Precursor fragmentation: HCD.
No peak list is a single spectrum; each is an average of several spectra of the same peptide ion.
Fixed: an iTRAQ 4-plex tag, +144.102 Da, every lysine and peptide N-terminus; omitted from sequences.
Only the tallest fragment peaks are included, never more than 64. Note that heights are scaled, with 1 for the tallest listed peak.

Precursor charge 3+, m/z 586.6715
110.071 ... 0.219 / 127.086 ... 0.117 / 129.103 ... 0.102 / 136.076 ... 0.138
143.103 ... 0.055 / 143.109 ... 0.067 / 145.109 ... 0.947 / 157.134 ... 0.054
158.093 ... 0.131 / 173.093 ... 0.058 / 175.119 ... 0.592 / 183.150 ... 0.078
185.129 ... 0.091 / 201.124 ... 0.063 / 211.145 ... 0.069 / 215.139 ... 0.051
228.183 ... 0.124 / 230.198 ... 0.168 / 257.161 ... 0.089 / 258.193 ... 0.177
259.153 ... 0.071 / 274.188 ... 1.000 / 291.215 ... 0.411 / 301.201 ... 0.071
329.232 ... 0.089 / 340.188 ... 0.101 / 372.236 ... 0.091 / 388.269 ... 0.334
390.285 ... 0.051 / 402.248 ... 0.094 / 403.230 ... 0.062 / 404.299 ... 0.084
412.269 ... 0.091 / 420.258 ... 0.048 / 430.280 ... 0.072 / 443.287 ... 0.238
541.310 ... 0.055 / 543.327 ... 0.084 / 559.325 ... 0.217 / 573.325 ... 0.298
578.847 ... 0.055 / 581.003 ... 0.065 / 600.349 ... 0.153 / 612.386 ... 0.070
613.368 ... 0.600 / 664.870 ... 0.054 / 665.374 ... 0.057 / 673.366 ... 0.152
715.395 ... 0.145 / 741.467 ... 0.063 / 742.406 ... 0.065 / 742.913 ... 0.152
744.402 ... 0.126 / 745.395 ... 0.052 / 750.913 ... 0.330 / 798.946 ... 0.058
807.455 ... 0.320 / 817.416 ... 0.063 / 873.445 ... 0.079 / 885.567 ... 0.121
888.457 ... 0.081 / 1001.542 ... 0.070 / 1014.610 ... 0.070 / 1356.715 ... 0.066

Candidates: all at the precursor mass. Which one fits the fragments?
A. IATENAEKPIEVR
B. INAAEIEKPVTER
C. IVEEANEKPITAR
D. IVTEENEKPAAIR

Answer: A

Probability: 0.99
Ion assignments: 175.119 y1 | 274.188 y2 | 403.230 y3 | 613.368 y5 | 885.567 y6 | 443.287 y6^2 | 1014.610 y7 | 543.327 y8^2 | 600.349 y9^2 | 664.870 y10^2 | 715.395 y11^2 | 750.913 y12^2 | 258.193 b1 | 329.232 b2 | 430.280 b3 | 559.325 b4 | 673.366 b5 | 744.402 b6 | 873.445 b7 | 573.325 b8^2 | 742.913 b11^2 | 158.093 y1-NH3 | 257.161 y2-NH3 | 742.406 y12-NH3^2 | 412.269 b3-H2O | 541.310 b4-H2O | 230.198 a1 | 581.003 parent-NH3^3 | 173.093 int(AT) | 183.150 int(PI-CO) | 211.145 int(PI) | 340.188 int(PIE) | 402.248 int(EK) | 612.386 int(EKPI) | 145.109 intact tag | 665.374 y10^2 isotope | 745.395 b6 isotope